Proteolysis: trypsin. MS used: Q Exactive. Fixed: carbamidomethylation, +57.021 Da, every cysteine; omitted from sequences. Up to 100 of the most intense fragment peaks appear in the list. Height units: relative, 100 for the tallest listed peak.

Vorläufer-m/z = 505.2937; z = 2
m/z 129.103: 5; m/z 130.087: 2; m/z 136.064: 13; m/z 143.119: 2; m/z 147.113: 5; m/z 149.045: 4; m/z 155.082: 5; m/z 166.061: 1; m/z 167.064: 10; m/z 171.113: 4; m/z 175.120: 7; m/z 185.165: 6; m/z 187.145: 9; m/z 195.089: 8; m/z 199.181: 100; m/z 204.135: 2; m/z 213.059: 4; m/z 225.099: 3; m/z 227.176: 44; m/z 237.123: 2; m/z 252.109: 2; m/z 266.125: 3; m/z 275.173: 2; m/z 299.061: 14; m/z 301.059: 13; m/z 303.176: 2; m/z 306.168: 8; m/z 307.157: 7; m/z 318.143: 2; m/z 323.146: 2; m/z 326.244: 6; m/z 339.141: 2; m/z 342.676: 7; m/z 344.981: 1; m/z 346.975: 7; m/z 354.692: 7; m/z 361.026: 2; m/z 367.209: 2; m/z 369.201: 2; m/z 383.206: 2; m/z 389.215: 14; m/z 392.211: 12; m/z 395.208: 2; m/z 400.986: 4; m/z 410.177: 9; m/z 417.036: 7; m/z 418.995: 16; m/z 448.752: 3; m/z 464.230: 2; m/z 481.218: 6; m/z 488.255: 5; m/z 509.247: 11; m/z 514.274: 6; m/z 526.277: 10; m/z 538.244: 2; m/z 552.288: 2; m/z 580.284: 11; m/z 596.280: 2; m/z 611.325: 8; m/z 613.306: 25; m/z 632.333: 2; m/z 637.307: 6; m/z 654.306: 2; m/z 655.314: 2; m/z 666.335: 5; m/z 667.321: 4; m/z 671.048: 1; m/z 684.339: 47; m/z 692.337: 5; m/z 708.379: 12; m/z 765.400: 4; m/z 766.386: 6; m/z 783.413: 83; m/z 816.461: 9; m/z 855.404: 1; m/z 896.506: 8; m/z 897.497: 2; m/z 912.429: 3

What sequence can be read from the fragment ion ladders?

The precursor appears at m/z 505.2937 with charge 2+; its neutral mass is 1008.573 Da.

Starting from water plus a proton (19.018), the y series reads from the C-terminus:
y1 147.113: +128.095 = K
y2 204.135: +57.022 = G
y3 275.173: +71.038 = A
y4 389.215: +114.042 = N
y5 526.277: +137.062 = H
y6 613.306: +87.029 = S
y7 684.339: +71.033 = A
y8 783.413: +99.074 = V
From the final y ion to the whole peptide (MH+): 226.17 = a mass that would fit L/I + L/I

From the N-terminus, the b series, with one proton (1.007) as its origin:
b2 227.176: +226.169 = a mass that would fit L/I + L/I
b3 326.244: +99.068 = V

Putting the steps together: {226.169}VASHNAGK. This is not a full sequence.

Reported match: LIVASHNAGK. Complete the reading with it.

LI accounts for the 226.169 gap (calc. 226.168).
Its calculated mass is 1008.572 Da, and the precursor gives 1008.573.

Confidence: very strong
Assigned peaks:
- 199.181: a2
- 783.413: y8
- 684.339: y7
- 227.176: b2
- 613.306: y6
- 389.215: y4
- 392.211: y8++
- 509.247: y5-NH3
- 526.277: y5
- 410.177: internal-ASHN
- 342.676: y7++
- 307.157: y6++
- 766.386: y8-NH3
- 326.244: b3
- 666.335: y7-H2O
- 129.103: y1-H2O
- 147.113: y1
- 765.400: y8-H2O
- 667.321: y7-NH3
- 171.113: internal-VA
- 448.752: y9++
- 225.099: internal-SH
- 143.119: internal-VA-CO
- 204.135: y2
- 130.087: y1-NH3
- 275.173: y3
- 339.141: internal-SHN
- 252.109: internal-HN
- 383.206: y8-H2O++
- 323.146: internal-HNA
- 596.280: y6-NH3